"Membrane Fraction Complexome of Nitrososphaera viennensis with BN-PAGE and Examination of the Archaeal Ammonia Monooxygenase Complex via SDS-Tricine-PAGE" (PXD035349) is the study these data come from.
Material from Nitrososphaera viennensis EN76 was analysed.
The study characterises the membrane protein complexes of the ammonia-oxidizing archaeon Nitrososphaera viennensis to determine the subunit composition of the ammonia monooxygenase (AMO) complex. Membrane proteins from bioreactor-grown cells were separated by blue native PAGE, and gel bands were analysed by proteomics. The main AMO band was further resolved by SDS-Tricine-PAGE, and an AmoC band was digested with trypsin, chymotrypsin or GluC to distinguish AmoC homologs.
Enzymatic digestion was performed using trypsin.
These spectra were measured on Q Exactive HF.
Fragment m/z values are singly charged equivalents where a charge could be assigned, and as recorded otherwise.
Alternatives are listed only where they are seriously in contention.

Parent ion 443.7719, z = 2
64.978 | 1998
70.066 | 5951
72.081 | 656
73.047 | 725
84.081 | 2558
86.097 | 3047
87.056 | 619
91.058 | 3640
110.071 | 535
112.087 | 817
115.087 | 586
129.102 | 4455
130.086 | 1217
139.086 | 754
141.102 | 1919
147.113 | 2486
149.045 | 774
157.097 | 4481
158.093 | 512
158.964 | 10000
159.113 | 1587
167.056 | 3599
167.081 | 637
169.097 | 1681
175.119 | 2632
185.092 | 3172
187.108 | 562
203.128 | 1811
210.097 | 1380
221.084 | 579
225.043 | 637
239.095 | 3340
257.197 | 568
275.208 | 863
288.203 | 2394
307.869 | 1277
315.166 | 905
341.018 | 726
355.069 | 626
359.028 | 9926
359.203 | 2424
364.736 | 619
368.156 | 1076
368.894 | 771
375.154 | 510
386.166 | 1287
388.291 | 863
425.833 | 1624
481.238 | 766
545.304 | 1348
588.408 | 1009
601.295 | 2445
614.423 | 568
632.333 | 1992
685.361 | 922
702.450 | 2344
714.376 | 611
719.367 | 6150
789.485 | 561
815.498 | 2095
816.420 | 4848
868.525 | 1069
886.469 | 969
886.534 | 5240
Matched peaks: 147.113: y1 | 275.208: y2 | 388.291: y3 | 588.408: y5 | 702.450: y6 | 789.485: y7 | 185.092: b2 | 386.166: b4 | 129.102: y1-H2O | 130.086: y1-NH3 | 257.197: y2-H2O | 167.081: b2-H2O | 368.156: b4-H2O | 481.238: b5-H2O | 70.066: a1 | 157.097: a2 | 886.534: precursor | 315.166: int NSI | 84.081: imm(K-NH3) | 86.097: imm(L/I) | 87.056: imm(N)
Sequence: (+26)-ASNSIIKK - medium
Observed mass: 885.529 Da